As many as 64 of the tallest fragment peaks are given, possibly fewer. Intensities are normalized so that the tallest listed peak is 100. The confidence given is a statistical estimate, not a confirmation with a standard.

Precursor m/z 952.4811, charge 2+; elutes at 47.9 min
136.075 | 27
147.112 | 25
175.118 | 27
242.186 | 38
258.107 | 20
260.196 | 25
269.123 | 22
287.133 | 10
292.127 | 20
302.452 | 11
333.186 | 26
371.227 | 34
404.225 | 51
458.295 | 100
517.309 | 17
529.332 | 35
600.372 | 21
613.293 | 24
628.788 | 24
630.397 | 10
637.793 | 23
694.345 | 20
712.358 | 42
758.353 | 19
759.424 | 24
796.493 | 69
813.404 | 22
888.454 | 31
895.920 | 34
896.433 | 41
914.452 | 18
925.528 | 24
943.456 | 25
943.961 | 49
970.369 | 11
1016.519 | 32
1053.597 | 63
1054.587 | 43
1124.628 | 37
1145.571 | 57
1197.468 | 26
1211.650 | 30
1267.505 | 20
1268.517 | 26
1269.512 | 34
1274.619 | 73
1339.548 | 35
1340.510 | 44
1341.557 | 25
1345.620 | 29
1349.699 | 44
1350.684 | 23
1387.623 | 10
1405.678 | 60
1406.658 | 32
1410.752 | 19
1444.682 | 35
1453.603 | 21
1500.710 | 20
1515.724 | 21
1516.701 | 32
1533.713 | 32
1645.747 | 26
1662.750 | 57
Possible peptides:
1. LKEQMEEQEELIASAR | 0.90
PTMs: none; Monoisotopic mass: 1902.9357 Da; Error: +6.3 ppm; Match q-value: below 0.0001; Order taken from the database: Q8-E9, S14-A15
Ions assigned:
y1	175.118
b2	242.186
internal-EQ	258.107
y3	333.186
b3	371.227
y4	404.225
y5	517.309
b5-NH3	613.293
b10-H2O 2+	628.788
y6	630.397
b10 2+	637.793
y13-H2O 2+	758.353
y7	759.424
y15 2+	895.920
precursor-H2O 2+	943.456
precursor-NH3 2+	943.961
y9	1016.519
y10	1145.571
y11	1274.619
b11	1387.623
y12	1405.678
b12	1500.710
y13-H2O	1515.724
y13-NH3	1516.701
y13	1533.713
y14-NH3	1645.747
y14	1662.750

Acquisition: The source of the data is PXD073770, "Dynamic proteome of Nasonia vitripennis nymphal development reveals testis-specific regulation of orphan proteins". The material is from Nasonia vitripennis. Proteins were subjected to digestion with trypsin. MS instrument: Q Exactive HF.